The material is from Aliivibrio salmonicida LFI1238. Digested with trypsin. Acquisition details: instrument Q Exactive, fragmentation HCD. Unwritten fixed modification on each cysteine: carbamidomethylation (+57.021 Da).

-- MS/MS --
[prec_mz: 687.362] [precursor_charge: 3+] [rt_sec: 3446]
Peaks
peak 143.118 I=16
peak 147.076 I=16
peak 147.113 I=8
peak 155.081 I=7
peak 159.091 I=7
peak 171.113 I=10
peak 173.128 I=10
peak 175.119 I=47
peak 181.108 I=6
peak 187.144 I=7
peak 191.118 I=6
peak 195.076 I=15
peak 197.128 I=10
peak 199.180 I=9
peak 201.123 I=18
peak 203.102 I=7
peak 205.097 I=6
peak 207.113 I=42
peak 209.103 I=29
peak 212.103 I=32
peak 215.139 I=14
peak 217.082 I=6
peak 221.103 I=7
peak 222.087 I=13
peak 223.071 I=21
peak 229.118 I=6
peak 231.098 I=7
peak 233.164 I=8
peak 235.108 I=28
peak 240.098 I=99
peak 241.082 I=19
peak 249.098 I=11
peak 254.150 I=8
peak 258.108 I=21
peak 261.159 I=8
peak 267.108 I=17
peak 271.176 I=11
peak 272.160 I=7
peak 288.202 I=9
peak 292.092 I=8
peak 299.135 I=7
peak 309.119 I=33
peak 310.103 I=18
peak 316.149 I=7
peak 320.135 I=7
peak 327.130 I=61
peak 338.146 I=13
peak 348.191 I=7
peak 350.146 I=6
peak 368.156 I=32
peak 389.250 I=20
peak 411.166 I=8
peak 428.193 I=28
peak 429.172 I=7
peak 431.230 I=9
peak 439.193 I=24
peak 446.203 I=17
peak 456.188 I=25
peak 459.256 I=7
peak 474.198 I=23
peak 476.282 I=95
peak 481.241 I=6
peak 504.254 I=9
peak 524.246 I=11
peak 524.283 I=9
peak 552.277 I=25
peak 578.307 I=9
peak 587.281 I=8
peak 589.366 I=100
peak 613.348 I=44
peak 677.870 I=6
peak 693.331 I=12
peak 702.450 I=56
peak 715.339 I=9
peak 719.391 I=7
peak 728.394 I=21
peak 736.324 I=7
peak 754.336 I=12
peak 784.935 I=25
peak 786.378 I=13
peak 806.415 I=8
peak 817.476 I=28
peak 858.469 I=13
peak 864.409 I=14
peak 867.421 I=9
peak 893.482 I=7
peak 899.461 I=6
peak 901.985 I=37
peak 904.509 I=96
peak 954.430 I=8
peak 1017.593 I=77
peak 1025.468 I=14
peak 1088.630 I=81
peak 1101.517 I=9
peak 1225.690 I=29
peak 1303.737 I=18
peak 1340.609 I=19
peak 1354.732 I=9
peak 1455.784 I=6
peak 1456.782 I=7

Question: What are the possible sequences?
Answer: EQSFLTEHALSDILSTLR (confidence 99%)

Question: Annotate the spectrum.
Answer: {"589.366": "y5", "240.098": "b2-H2O", "904.509": "y8", "476.282": "y4", "1088.630": "y10", "1017.593": "y9", "327.130": "b3-H2O", "702.450": "y6", "175.119": "y1", "613.348": "y11++", "207.113": "int. SF-CO", "901.985": "y16++", "368.156": "int. TEH", "209.103": "int. HA", "1225.690": "y11", "235.108": "int. SF", "817.476": "y7", "784.935": "y14++", "439.193": "int. TEHA", "474.198": "b4-H2O", "258.108": "b2", "728.394": "y13++", "389.250": "y3", "1340.609": "b12-H2O", "241.082": "b2-NH3", "201.123": "int. LS", "267.108": "int. EH", "1025.468": "b9-H2O", "215.139": "int. LT", "858.469": "y15++", "338.146": "int. EHA", "271.176": "y2-NH3", "249.098": "int. EH-H2O", "197.128": "int. LT-H2O", "173.128": "int. LS-CO", "288.202": "y2", "1354.732": "y12", "954.430": "b8-H2O", "261.159": "int. FL", "233.164": "int. FL-CO", "254.150": "int. ALS-H2O", "587.281": "b5-H2O", "203.102": "int. TE-CO", "187.144": "int. LT-CO", "320.135": "int. EHA-H2O", "316.149": "int. LSD", "719.391": "y13-H2O++", "231.098": "int. TE", "1456.782": "y13 13C", "459.256": "y4-NH3", "348.191": "int. SFL", "272.160": "int. ALS", "1455.784": "y13", "181.108": "int. HA-CO", "350.146": "int. TEH-H2O", "229.118": "int. DI", "481.241": "int. LTEH", "677.870": "y12++"}

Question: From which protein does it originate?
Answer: Plasmid partition protein (VSAL_II1104, B6EPZ2), residues 73 to 90.

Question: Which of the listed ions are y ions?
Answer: y1, y2, y3, y4, y5, y6, y7, y8, y9, y10, y11, y12, y13, y14, y15 and y16.